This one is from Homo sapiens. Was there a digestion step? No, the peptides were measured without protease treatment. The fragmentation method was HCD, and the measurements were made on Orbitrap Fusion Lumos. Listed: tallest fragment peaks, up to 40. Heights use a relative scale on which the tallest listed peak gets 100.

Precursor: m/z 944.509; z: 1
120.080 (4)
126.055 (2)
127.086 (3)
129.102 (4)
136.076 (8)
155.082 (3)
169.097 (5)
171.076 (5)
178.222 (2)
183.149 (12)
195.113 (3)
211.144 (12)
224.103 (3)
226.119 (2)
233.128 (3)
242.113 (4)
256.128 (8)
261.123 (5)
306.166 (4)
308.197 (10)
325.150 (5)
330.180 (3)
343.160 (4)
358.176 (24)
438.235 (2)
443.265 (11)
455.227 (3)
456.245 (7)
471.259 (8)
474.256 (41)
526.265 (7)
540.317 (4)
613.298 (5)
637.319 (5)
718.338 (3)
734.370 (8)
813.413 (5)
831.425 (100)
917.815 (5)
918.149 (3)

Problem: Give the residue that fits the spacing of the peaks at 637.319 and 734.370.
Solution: A residue mass of 97.053, that of proline (P), matches the observed gap of 97.051.

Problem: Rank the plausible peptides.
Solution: IPPYPASSL
Certainty: 0.99

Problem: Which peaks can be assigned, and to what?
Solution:
y8: 831.425
y5: 474.256
int. PPY: 358.176
b2: 211.144
a2: 183.149
a4: 443.265
b3: 308.197
b4: 471.259
y7: 734.370
int. PAS: 256.128
Imm-Y: 136.076
int. PPYPA: 526.265
y5-H2O: 456.245
b8: 813.413
y6: 637.319
int. PY: 261.123
int. PPYPAS: 613.298
int. PA: 169.097
int. PASS: 343.160
y3: 306.166
int. PY-CO: 233.128
int. PPYP: 455.227
int. PP: 195.113

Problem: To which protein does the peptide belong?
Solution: Liprin-alpha-1 (PPFIA1, Q13136), residues 681 to 689.

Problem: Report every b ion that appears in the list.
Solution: b2, b3, b4 and b8.